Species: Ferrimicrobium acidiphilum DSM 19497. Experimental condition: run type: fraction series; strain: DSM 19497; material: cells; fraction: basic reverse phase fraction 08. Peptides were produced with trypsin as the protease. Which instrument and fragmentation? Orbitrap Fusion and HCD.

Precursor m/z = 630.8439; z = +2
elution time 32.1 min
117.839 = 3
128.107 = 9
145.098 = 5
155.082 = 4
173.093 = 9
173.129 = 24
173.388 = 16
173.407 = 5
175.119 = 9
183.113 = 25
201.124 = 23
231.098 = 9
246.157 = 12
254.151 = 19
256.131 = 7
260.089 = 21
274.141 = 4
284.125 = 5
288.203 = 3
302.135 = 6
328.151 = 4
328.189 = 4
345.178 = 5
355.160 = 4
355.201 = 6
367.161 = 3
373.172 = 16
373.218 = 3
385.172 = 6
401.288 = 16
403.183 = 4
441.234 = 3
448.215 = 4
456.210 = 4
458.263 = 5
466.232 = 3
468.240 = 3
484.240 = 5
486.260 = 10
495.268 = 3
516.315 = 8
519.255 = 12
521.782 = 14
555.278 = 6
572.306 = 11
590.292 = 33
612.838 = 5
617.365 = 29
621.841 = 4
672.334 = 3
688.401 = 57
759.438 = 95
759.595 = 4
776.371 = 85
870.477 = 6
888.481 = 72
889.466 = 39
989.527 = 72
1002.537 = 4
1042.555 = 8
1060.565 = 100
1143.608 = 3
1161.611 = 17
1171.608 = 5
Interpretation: VTATEAATDLLR (confident)
Mods: none
Formula: C53H93N15O20
Calculated monoisotopic mass: 1259.6721 Da
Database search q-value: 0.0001
Source protein: HTH-type transcriptional regulator McbR (mcbR3, A0A0D8FU66)
Protein's organism: Ferrimicrobium acidiphilum
Stretches of unproven order: none
Peak assignments:
117.839 = 3 n/a
128.107 = 9 n/a
145.098 = 5 internal TA-CO
155.082 = 4 internal TA-H2O
173.093 = 9 internal TA
173.129 = 24 a2
173.388 = 16 n/a
173.407 = 5 n/a
175.119 = 9 y1
183.113 = 25 b2-H2O
201.124 = 23 b2
231.098 = 9 internal TE
246.157 = 12 n/a
254.151 = 19 b3-H2O
256.131 = 7 internal TAT-H2O
260.089 = 21 n/a
274.141 = 4 internal TAT
284.125 = 5 internal ATE-H2O
288.203 = 3 y2
302.135 = 6 internal ATE
328.151 = 4 n/a
328.189 = 4 n/a
345.178 = 5 n/a
355.160 = 4 n/a
355.201 = 6 b4-H2O
367.161 = 3 n/a
373.172 = 16 n/a
373.218 = 3 n/a
385.172 = 6 n/a
401.288 = 16 y3
403.183 = 4 internal TATE
441.234 = 3 n/a
448.215 = 4 n/a
456.210 = 4 n/a
458.263 = 5 n/a
466.232 = 3 n/a
468.240 = 3 n/a
484.240 = 5 b5-H2O
486.260 = 10 y9-H2O²⁺
495.268 = 3 y9²⁺
516.315 = 8 y4
519.255 = 12 n/a
521.782 = 14 y10-H2O²⁺
555.278 = 6 b6-H2O
572.306 = 11 y11-H2O²⁺
590.292 = 33 n/a
612.838 = 5 n/a
617.365 = 29 y5
621.841 = 4 precursor-H2O²⁺
672.334 = 3 n/a
688.401 = 57 y6
759.438 = 95 y7
759.595 = 4 n/a
776.371 = 85 n/a
870.477 = 6 y8-H2O
888.481 = 72 y8
889.466 = 39 n/a
989.527 = 72 y9
1002.537 = 4 n/a
1042.555 = 8 y10-H2O
1060.565 = 100 y10
1143.608 = 3 y11-H2O
1161.611 = 17 y11
1171.608 = 5 n/a
Probably mixed in: SGDLLWAASDAR, charge 2, m/z 631.31; its peaks: 246.157: y2, 260.089: b3, 373.172: b4, 448.215: y4, 519.255: y5, 590.292: y6, 672.334: b6, 776.371: y7, 1002.537: y9